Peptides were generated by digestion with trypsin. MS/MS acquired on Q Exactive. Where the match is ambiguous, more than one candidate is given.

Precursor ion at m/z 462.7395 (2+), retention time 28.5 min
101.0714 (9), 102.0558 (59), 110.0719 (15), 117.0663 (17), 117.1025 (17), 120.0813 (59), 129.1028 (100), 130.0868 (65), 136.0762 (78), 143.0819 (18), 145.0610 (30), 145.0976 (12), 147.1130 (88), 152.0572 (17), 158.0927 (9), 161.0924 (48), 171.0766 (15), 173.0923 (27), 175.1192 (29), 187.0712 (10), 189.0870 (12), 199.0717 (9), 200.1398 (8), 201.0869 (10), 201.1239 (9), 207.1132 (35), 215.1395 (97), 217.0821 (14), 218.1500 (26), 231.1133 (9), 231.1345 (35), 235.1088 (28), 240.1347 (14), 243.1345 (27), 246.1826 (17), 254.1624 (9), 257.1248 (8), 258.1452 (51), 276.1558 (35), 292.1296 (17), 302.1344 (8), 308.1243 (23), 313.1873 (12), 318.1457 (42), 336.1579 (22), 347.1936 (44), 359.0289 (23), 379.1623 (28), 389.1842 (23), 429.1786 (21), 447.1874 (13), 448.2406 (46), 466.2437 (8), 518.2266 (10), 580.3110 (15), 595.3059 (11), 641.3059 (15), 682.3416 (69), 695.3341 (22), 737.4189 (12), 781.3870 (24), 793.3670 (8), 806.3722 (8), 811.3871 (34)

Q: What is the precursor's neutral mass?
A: It is 923.464 Da, since (m/z − 1.00728) × 2 gives that value.

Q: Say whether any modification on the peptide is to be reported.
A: Nope.

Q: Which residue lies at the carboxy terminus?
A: Lysine, K.

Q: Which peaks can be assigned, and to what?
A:
y_1 147.11
y_2 276.16
y_3 347.19
y_4 448.24
y_5 595.31
y_6 682.34
y_7 811.39
b_2 243.13
y_1-H2O 129.10
y_1-NH3 130.09
y_2-H2O 258.15
y_7-H2O 793.37
a_2 215.14
int TAE 302.13
int SFT-H2O 318.15
int SFT 336.16
immonium E 102.06
immonium F 120.08

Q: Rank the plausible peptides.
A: IESFTAEK - 0.99